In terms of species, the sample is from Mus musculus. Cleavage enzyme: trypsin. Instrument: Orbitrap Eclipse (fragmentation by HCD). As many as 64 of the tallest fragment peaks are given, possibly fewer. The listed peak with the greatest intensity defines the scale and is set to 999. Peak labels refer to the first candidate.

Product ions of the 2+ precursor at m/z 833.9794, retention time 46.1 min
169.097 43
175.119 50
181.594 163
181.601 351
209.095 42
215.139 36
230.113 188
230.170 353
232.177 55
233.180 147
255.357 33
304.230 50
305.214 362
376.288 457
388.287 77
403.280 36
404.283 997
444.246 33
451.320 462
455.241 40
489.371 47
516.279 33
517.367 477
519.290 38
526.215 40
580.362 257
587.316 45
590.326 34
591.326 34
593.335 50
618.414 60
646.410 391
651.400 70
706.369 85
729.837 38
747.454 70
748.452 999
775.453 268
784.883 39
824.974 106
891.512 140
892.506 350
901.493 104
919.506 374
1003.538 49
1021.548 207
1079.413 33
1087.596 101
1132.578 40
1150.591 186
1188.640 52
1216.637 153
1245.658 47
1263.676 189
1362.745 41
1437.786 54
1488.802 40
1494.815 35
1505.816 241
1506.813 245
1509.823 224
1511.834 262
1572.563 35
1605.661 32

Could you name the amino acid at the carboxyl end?
Lysine, written K.

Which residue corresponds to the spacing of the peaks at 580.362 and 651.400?
Gap 71.038: alanine (A), residue mass 71.037.

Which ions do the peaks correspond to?
451.320 is y1, 580.362 is y2, 651.400 is y3, 748.452 is y4, 892.506 is y6, 1021.548 is y7, 1150.591 is y8, 1263.676 is y9, 404.283 is b1, 517.367 is b2, 646.410 is b3, 775.453 is b4, 919.506 is b6, 1087.596 is b8, 1216.637 is b9, 1003.538 is y7-H2O, 1132.578 is y8-H2O, 1245.658 is y9-H2O, 901.493 is b6-H2O, 376.288 is a1, 489.371 is a2, 618.414 is a3, 747.454 is a4, 891.512 is a6, 1188.640 is a9, 824.974 is prec-H2O++, 169.097 is int PA, 305.214 is whole tag

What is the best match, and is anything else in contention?
[TMTpro]-VIEEGSPAEK[TMTpro] (confident, 99%)

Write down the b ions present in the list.
b1, b2, b3, b4, b6, b8 and b9.

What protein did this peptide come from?
Na(+)/H(+) exchange regulatory cofactor NHE-RF3 (Pdzk1, Q9JIL4), residues 37 to 46.

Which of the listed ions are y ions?
y1, y2, y3, y4, y6, y7, y8 and y9.

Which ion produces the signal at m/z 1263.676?
m/z: 1263.676 | Ion: y9 | Description: the last 9 residues (IEEGSPAEK), charge 1+